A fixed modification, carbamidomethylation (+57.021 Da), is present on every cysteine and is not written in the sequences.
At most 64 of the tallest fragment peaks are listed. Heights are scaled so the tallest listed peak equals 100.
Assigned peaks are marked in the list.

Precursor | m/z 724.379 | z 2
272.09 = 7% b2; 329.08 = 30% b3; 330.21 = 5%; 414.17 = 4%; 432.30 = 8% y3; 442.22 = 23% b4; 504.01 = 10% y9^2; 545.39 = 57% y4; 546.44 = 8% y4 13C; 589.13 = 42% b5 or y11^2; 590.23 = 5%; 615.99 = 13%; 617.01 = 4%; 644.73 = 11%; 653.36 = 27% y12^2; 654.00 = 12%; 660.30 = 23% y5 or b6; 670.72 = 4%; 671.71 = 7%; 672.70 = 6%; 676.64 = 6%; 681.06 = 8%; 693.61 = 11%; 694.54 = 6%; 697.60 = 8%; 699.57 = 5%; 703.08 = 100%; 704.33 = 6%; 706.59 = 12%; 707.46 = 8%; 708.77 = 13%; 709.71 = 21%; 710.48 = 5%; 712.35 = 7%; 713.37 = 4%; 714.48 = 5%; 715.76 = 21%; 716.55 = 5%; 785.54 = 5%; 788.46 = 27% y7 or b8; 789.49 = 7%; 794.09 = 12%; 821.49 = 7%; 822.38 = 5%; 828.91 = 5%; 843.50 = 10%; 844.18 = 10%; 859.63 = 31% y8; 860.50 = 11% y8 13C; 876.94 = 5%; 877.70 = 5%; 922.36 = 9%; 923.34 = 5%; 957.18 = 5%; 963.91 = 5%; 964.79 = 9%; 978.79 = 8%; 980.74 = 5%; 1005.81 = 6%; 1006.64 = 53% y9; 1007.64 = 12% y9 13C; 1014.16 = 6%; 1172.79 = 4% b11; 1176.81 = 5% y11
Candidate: [+43.0058]-VEGIFAAGDIREK (good)
Modified residues: carbamylation on the N-terminus; Chemical formula: C63H102N18O21; Share of listed intensity explained: 46%; Cleavages seen: 8 of 12; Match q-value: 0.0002; Protein match: Thioredoxin reductase (trxB, P80880); Location: 270-282; Protein's organism: Bacillus subtilis; Order not shown by the fragments: A6-D9, E12-K13

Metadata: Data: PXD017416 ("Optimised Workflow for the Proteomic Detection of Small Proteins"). Sample: Bacillus subtilis subsp. subtilis str. 168. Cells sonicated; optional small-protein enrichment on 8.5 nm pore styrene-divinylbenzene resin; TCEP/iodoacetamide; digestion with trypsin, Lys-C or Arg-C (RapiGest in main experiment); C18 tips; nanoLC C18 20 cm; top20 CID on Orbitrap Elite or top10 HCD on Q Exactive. Recorded for this sample: strain: 168 trp+; material: cells; extract: Lys-C digest; method: LTQ Orbitrap Elite, CID. Cleavage enzyme: trypsin. Fragmented by CID. Expect fragment mass errors of up to 0.5 m/z.